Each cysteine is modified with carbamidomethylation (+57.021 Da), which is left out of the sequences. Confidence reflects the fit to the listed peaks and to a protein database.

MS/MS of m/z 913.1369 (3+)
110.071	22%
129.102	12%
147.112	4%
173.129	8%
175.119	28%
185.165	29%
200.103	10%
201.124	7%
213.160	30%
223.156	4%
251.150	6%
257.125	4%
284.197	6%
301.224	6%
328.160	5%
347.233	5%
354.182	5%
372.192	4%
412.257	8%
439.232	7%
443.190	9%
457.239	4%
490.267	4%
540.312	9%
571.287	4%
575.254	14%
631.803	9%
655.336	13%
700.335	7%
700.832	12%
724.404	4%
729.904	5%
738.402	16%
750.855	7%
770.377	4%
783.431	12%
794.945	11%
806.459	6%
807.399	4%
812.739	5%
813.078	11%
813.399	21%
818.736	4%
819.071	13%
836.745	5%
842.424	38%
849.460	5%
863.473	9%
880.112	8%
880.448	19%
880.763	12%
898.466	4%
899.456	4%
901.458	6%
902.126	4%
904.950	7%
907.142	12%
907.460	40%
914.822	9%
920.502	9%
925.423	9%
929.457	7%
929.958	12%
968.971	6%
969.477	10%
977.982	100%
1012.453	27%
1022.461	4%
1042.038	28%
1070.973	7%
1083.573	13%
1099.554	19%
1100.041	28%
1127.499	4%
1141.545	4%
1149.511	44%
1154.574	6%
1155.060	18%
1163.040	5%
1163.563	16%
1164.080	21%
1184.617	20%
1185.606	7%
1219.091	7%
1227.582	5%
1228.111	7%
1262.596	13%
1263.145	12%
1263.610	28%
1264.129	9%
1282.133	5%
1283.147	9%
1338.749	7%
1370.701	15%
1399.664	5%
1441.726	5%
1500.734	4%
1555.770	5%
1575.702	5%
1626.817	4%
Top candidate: VLAQQDKPPFLTHLHSCFQTVDR
Assignment confidence: 99%
PTMs: only the fixed ones
Calculated mass: 2736.3806 Da
Intensity explained: 65%
Bonds covered: 17 of 22
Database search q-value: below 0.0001
Measured neutral mass: 2736.389 Da
Labelled peaks:
110.071 → H immonium
173.129 → internal TV-CO
175.119 → y1
185.165 → a2
200.103 → internal AQ
201.124 → internal TV
213.160 → b2
223.156 → internal HL-CO
251.150 → internal HL
257.125 → internal QQ
284.197 → b3
328.160 → internal AQQ
372.192 → y3-NH3
412.257 → b4
443.190 → internal AQQD
490.267 → y4
540.312 → b5
575.254 → y9++
631.803 → y10++
655.336 → b6
700.335 → y11++
700.832 → y11++ iso1
729.904 → b13-NH3++
738.402 → b13++
750.855 → y12++
783.431 → b7
794.945 → b14++
807.399 → y13++
818.736 → y20+++
863.473 → b15++
880.112 → y22+++
880.448 → y22+++ iso1
898.466 → b16-NH3++
907.142 → prec-H2O+++
907.460 → prec-NH3+++
925.423 → y7
929.457 → y15++
929.958 → y15++ iso1
968.971 → y16-H2O++
969.477 → y16-NH3++
977.982 → y16++
1012.453 → y8
1042.038 → y17++
1099.554 → y18++
1149.511 → y9
1154.574 → y19-H2O++
1155.060 → y19-NH3++
1163.563 → y19++
1219.091 → y20-NH3++
1227.582 → y20++
1262.596 → y10
1263.145 → y21++
1282.133 → b22++
1338.749 → b12
1399.664 → y11

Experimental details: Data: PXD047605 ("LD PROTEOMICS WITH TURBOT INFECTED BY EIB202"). The analysed material came from Scophthalmus maximus. Conditions of this sample: material: liver lipid droplets; time: 48 hours post-injection; treatment: PBS injection (control). Protein digestion was performed with trypsin. MS/MS on Q Exactive HF, fragmentation by HCD.